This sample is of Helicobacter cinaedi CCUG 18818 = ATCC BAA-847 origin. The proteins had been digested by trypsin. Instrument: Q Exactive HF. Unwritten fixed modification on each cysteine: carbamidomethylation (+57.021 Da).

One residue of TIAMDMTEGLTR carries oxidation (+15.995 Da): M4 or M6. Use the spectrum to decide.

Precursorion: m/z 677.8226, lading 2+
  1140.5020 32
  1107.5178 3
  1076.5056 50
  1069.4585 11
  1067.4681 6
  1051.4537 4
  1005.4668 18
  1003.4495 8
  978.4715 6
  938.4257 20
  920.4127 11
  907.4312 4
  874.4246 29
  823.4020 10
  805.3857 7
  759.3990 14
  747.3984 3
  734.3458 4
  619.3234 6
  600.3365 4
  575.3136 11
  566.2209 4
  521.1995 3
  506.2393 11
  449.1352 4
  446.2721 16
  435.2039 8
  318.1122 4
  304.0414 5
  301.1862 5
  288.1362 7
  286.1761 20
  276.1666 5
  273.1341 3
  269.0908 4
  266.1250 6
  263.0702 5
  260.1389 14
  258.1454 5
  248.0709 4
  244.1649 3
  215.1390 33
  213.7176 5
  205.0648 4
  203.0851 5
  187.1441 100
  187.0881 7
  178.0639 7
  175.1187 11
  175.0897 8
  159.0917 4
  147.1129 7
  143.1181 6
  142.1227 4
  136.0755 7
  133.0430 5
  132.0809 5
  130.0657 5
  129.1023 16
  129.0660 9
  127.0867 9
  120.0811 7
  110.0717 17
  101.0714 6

M6, not M4, is consistent with y7 at 823.4020 and y8 at 938.4257. The site is M6, and the peptide is written TIAMDM[+15.9949]TEGLTR.

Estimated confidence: high
Ion assignments: AM-CO internal at 175.0897 | y1 at 175.1187 | a2 at 187.1441 | AM internal at 203.0851 | b2 at 215.1390 | DM[+15.9949] internal at 263.0702 | y2 at 276.1666 | b3 at 286.1761 | AMD internal at 318.1122 | y4 at 446.2721 | y5 at 575.3136 | y7-CH4SO at 759.3990 | y7-H2O at 805.3857 | y7 at 823.4020 | y8-CH4SO at 874.4246 | y8-H2O at 920.4127 | y8 at 938.4257 | y9-CH4SO at 1005.4668 | y9-H2O at 1051.4537 | y9 at 1069.4585 | y10-CH4SO at 1076.5056 | y10 at 1140.5020